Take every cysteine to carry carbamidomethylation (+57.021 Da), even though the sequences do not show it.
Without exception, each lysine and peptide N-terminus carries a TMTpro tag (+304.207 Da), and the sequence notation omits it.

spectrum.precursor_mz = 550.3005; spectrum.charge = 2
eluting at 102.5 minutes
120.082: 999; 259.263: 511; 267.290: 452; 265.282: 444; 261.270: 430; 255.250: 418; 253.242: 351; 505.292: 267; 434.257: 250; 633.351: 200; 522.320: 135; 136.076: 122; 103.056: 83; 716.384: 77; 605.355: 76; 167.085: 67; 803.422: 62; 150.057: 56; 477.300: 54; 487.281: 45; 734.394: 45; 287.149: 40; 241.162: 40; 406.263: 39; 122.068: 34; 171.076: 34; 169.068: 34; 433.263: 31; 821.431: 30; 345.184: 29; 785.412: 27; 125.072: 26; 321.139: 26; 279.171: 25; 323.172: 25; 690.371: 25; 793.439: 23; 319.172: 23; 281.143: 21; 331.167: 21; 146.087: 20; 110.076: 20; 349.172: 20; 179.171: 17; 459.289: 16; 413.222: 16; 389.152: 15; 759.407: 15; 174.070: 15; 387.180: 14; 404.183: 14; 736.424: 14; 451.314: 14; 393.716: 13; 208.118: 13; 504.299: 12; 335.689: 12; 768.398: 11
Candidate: EAQTSFL
Match probability: 90%
Chemical formula: C43[13C]7H79N9[15N]2O16 | Mass error: -1.6 ppm | Intensity explained: 37% | Backbone bonds with an ion: 5 of 6 | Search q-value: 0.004 | Observed mass: 1098.586 Da | Order not fixed by the main ion series: F6-L7
Fragment assignments: immonium F (120.082), b2 (505.292), b1 (434.257), b3 (633.351), b4-H2O (716.384), a3 (605.355), b5-H2O (803.422), a2 (477.300), b2-H2O (487.281), b4 (734.394), a1 (406.263), b5 (821.431), y2 (279.171), a5 (793.439)

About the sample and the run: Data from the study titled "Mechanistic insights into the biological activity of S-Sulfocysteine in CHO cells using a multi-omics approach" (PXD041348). This one is from Cricetulus griseus. Sample conditions: run type: fraction series; strain: CHO-K1 GS; material: cells; extract: tryptic peptides, high pH reversed-phase fraction; fraction: fraction 2. Proteolysis: trypsin. The spectra were recorded on timsTOF Pro.